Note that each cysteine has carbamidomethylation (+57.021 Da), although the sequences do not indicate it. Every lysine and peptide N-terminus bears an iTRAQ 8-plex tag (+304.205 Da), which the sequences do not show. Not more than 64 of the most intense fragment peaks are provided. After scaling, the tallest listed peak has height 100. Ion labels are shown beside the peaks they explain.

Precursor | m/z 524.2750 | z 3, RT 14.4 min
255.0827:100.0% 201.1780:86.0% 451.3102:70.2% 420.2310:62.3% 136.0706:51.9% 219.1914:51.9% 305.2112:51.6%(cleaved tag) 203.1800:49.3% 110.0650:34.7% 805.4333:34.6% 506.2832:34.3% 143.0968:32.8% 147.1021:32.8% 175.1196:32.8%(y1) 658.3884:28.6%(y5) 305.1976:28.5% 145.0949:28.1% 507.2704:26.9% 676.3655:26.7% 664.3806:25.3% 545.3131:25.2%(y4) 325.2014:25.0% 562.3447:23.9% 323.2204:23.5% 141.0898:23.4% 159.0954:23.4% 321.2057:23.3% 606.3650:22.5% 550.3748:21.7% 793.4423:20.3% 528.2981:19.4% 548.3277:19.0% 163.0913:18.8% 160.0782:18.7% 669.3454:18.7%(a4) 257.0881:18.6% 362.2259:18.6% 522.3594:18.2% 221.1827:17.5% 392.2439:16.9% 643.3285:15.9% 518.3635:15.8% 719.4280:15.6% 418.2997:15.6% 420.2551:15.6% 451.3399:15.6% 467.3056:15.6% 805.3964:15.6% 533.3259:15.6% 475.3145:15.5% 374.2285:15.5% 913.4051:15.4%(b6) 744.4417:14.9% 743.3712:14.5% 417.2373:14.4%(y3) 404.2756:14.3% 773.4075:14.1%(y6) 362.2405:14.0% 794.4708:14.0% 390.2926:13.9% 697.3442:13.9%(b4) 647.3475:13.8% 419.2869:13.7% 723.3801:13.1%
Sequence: YGGDTDLQLER
Estimated probability: 90%
Formula: C60[13C]7H107N18[15N]O24 | Precursor error: +5.7 ppm | Explained intensity: 13% | Backbone bonds with an ion: 6 of 10 | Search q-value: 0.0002 | From protein: Tubulin beta chain (Ahy_B02g060954, A0A445AJN6) | Precursor neutral mass: 1569.803 Da

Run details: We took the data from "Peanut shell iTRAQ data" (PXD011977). Sample from Arachis hypogaea. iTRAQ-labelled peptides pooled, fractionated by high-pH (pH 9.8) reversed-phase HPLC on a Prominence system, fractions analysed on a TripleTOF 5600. enzyme=trypsin. The spectra were recorded on TripleTOF 5600.